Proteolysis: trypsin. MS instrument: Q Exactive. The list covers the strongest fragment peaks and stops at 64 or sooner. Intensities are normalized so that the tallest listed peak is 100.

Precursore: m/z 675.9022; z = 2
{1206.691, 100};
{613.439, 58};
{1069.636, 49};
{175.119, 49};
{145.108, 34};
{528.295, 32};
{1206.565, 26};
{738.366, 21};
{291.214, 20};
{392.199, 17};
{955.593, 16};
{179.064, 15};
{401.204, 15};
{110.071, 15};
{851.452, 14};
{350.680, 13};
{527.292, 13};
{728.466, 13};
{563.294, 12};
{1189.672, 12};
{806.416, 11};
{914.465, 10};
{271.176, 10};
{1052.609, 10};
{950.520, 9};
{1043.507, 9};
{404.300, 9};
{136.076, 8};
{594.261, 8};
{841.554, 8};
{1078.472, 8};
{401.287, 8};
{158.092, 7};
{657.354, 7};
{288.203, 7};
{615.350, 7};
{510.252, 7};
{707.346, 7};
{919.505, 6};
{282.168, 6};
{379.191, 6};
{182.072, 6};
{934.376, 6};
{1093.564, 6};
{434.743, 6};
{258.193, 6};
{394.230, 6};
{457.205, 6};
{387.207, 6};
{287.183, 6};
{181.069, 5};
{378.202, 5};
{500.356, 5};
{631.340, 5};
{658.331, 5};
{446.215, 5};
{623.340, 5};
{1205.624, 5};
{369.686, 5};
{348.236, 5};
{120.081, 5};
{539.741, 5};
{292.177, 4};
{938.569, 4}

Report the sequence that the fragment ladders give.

The precursor appears at m/z 675.9022 with charge 2+; its neutral mass is 1349.790 Da.

y series, reading in from the C-terminus, initial value water plus a proton (19.018):
y1 175.119: +156.101 = R
y2 288.203: +113.084 = L/I
y3 401.287: +113.084 = L/I
y4 500.356: +99.069 = V
y5 613.439: +113.083 = L/I
y6 728.466: +115.027 = D
y7 841.554: +113.088 = L/I
y8 955.593: +114.039 = N
y9 1069.636: +114.043 = N
The last y ion falls 281.16 short of MH+, which corresponds to H with the terminal +144.10

b ions, from the N-terminus, starting at a proton (1.007):
b1 282.168: +281.161 = H with the terminal +144.10
b3 510.252: +228.084 = perhaps M + P, or N + N (order unknown)
b4 623.340: +113.088 = L/I
b5 738.366: +115.026 = D
b6 851.452: +113.086 = L/I
b7 950.520: +99.068 = V
From: last b ion; to: whole peptide (MH+ - H2O); difference: 382.27 = residues not identified by this step

For the matched peptide, (itraq4)-HNNLDLVIIR, the calculated mass is 1349.790 Da. Caveat: nothing in these steps tells L from I.

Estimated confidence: 99%
Ions assigned:
- 110.07: immonium H
- 145.11: tag ion
- 158.09: y1-NH3+
- 175.12: y1+
- 271.18: y2-NH3+
- 282.17: b1+
- 288.20: y2+
- 369.69: b5++
- 378.20: b2-H2O+
- 401.29: y3+
- 457.21: int NNLD
- 500.36: y4+
- 510.25: b3+
- 613.44: y5+
- 623.34: b4+
- 728.47: y6+
- 738.37: b5+
- 841.55: y7+
- 851.45: b6+
- 938.57: y8-NH3+
- 950.52: b7+
- 955.59: y8+
- 1052.61: y9-NH3+
- 1069.64: y9+